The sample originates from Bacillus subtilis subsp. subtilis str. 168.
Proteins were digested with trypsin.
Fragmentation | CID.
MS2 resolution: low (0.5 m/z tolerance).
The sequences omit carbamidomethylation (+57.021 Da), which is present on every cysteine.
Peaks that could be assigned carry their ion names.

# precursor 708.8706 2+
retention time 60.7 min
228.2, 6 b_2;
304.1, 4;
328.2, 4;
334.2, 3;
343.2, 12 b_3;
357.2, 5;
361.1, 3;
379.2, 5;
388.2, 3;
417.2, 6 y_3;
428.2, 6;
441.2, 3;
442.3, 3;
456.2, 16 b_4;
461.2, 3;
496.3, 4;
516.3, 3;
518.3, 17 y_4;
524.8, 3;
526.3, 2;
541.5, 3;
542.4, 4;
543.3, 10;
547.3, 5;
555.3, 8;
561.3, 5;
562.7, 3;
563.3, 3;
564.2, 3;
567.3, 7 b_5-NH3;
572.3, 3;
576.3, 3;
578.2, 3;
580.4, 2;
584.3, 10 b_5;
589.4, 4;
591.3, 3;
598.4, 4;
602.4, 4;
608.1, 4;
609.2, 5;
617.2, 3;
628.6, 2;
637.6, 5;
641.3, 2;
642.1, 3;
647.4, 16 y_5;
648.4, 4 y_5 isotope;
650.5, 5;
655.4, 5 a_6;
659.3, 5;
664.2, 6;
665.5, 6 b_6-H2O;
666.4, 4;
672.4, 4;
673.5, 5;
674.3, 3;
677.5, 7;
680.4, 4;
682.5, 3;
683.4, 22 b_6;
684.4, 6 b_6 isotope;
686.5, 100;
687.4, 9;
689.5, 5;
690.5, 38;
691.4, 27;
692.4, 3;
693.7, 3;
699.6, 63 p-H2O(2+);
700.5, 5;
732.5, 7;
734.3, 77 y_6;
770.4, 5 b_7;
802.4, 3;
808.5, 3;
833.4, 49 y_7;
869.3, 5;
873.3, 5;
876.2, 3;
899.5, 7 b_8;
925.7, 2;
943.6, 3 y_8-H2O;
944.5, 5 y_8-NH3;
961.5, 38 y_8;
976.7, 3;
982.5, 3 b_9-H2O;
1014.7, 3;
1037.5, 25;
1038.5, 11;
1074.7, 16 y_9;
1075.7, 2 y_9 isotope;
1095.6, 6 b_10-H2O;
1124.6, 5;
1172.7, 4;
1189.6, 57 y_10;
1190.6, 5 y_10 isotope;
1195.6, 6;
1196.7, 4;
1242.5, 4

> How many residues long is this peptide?
Residues: 12.

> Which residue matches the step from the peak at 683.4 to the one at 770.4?
Observed difference: 87.0. Matching residue: serine (S). Residue mass: 87.0.

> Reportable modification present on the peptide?
No reportable modification.

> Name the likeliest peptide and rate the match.
VQDLQVSETIER (confidence 0.99)

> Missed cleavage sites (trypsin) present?
No, none.

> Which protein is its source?
2-C-methyl-D-erythritol 4-phosphate cytidylyltransferase (ispD, Q06755), residues 141 to 152.